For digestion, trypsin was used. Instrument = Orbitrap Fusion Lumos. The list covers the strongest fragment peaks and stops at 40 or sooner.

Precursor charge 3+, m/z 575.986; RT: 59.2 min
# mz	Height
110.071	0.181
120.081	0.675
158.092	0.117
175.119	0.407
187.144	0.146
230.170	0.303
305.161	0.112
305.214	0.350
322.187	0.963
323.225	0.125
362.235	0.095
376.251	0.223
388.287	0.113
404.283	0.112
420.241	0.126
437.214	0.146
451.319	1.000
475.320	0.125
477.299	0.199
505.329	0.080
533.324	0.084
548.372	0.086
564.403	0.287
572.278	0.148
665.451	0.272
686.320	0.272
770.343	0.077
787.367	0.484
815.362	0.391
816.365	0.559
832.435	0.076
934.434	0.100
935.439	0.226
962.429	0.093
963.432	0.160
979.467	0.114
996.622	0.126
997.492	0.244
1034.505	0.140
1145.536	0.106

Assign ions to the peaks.
m/z 451.319: y1
m/z 564.403: y2
m/z 665.451: y3
m/z 572.278: b5
m/z 686.320: b6
m/z 815.362: b7
m/z 962.429: b8
m/z 787.367: a7
m/z 934.434: a8
m/z 120.081: imm F
m/z 305.214: intact tag

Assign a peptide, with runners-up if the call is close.
RTNAENEFVTIK(+304.21) - 0.99

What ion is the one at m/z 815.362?
The signal at m/z 815.362 is annotated b7: the first 7 residues (RTNAENE), charge 1+.

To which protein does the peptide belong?
Keratin, type II cytoskeletal 1 (Krt1, P04104), residues 285 to 296 (shared; other genes: 1).

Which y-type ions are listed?
y1, y2 and y3.

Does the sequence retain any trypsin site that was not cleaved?
Uncut after R1; total 1.